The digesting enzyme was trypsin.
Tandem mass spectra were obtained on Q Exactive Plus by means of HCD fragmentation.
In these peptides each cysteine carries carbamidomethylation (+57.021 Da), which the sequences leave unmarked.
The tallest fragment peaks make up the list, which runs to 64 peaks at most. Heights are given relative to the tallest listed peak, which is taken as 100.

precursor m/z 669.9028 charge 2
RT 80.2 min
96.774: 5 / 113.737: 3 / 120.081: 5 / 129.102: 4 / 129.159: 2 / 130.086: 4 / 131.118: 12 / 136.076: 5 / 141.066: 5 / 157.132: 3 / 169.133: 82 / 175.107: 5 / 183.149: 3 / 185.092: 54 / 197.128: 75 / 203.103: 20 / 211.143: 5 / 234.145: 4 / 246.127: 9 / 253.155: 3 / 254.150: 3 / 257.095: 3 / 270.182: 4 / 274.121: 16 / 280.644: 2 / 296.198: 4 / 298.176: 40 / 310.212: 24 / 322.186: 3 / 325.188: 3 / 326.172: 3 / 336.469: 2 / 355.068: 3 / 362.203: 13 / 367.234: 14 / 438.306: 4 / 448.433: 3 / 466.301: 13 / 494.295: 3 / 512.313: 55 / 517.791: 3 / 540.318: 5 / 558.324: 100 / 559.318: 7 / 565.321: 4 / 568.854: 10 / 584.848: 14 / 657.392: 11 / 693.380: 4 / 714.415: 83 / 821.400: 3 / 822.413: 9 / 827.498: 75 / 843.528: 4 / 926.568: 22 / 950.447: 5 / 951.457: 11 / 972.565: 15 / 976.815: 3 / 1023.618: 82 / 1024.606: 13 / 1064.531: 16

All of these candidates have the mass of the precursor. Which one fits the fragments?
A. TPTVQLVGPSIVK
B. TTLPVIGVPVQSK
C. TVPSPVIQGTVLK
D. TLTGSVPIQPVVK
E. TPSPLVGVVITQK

Option: B; peptide: TTLPVIGVPVQSK.

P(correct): 99%
Interpreted peaks: 129.10 (y(1)-H2O), 130.09 (y(1)-NH3), 169.13 (int PV-CO), 175.11 (a(2)), 183.15 (int LP-CO), 185.09 (b(2)-H2O), 197.13 (int PV), 203.10 (b(2)), 211.14 (int LP), 234.15 (y(2)), 254.15 (int GVP), 270.18 (int VIG), 296.20 (int VPV), 298.18 (b(3)-H2O), 310.21 (int LPV), 325.19 (int PVQ), 362.20 (y(3)), 367.23 (int PVIG), 466.30 (int PVIGV), 494.30 (b(5)-H2O), 512.31 (b(5)), 540.32 (y(5)-H2O), 558.32 (y(5)), 568.85 (y(11)(2+)), 657.39 (y(6)), 714.42 (y(7)), 827.50 (y(8)), 926.57 (y(9)), 1023.62 (y(10))